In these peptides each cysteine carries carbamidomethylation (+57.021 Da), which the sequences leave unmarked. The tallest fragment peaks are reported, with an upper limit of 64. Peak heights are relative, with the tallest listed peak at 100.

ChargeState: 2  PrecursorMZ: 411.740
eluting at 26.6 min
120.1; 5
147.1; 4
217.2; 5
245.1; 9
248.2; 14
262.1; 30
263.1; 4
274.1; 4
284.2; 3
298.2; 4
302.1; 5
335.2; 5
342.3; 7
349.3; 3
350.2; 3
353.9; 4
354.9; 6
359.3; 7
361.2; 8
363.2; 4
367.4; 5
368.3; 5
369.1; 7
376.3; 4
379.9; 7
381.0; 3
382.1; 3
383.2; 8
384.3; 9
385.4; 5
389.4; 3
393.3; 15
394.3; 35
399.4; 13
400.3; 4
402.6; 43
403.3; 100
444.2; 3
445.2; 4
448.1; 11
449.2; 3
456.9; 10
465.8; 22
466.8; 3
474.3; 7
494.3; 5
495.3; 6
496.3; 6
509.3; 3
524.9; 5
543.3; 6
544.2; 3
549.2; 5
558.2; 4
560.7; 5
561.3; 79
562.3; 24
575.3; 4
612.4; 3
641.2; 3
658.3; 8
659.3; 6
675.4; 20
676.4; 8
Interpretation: FNSLITK, probability 0.99
Modifications: none; Chemical formula: C38H63N9O11; Protein: 6,7-dimethyl-8-ribityllumazine synthase (CHLRE_02g088850v5, A8I8Z1); Order not shown by the fragments: none
Fragment annotation:
- y1, 147.1
- b2-NH3, 245.1
- y2, 248.2
- b2, 262.1
- y3, 361.2
- p-H2O 2+, 402.6
- b4-H2O, 444.2
- b4-NH3, 445.2
- y4, 474.3
- b5-NH3, 558.2
- y5, 561.3
- y5 isotope, 562.3
- b5, 575.3
- b6-H2O or y6-NH3, 658.3
- y6, 675.4
- b6, 676.4

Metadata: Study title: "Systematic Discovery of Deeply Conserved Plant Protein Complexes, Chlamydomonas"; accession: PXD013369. The analysed material came from Chlamydomonas reinhardtii. Sample conditions: run type: fraction series; material: whole cells; fraction: 50. Digestion: trypsin. Fragmentation by CID. MS2 resolution: low (0.5 m/z tolerance).